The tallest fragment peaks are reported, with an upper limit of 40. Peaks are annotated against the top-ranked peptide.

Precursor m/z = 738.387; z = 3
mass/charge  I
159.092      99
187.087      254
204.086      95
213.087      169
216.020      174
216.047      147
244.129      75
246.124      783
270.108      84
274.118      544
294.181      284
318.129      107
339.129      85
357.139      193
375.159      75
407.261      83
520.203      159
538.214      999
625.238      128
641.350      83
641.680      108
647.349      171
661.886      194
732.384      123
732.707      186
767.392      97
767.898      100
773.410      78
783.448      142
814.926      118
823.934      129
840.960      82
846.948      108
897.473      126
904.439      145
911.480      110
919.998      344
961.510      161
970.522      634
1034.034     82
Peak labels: 294.181 y2, 407.261 y3, 661.886 y11(2+), 783.448 y13(2+), 840.960 y14(2+), 919.998 y16(2+), 970.522 y17(2+), 647.349 y17(3+), 274.118 b2, 1034.034 b18(2+), 911.480 y16-NH3(2+), 961.510 y17-H2O(2+), 246.124 a2, 732.384 precursor-H2O(3+), 732.707 precursor-NH3(3+), 244.129 internal DK, 159.092 imm W
Likeliest peptide: SWTGTDKDGRKFNQGKIFK (prob. 0.90)
Calculated monoisotopic mass: 2212.1389 Da
Backbone bonds with an ion: 8 of 18
Protein match: Elongation factor 1-gamma (HERILL_LOCUS8204, A0A7R8UQX2)
Location: 403-421
Organism: Hermetia illucens

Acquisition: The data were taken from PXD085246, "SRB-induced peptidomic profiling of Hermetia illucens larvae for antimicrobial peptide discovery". The sample material stems from Hermetia illucens. Sample conditions: material: whole larvae; time: fifth-instar larvae, 24 h after challenge; treatment: untreated control; extract: 8 M urea lysate, ultrafiltration filtrate (peptides). There was no protease digestion in this experiment. MS/MS on Q Exactive HF-X, fragmentation by HCD.